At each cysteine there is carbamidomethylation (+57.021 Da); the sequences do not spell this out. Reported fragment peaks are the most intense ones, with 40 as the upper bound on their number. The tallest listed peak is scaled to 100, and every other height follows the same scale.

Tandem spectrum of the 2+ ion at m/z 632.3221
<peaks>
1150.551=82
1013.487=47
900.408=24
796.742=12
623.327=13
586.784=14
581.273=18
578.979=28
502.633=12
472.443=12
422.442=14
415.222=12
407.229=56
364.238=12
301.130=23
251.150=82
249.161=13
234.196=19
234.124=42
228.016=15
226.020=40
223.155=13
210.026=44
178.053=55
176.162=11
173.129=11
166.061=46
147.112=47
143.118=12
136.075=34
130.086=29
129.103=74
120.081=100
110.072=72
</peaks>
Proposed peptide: IHLDNTYPYK - secure
Mods: none
Theoretical neutral mass: 1262.6295 Da
Precursor mass error: +0.1 ppm
Matched intensity: 50%
Taxon: Flavobacterium johnsoniae
Precursor neutral mass: 1262.630 Da
Residues whose order the peaks leave open: D4-Y7, P8-Y9
Ion assignments: 110.072 immonium H, 129.103 y1-H2O, 130.086 y1-NH3, 136.075 immonium Y, 147.112 y1, 223.155 a2, 251.150 b2, 364.238 b3, 407.229 y3, 900.408 y7, 1013.487 y8, 1150.551 y9

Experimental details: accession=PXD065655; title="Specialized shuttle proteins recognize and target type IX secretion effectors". Species: Flavobacterium johnsoniae. Conditions of this sample: strain: CJ1827 (streptomycin-resistant derivative of ATCC 17061); material: cell lysate; medium: Casitone Yeast Extract (CYE); extract: anti-GFP co-immunoprecipitation after DSSO cross-linking. Proteolytic enzyme: trypsin. Mass spectrometer used: Q Exactive Plus. Fragment m/z values are singly charged equivalents where a charge could be assigned, and as recorded otherwise.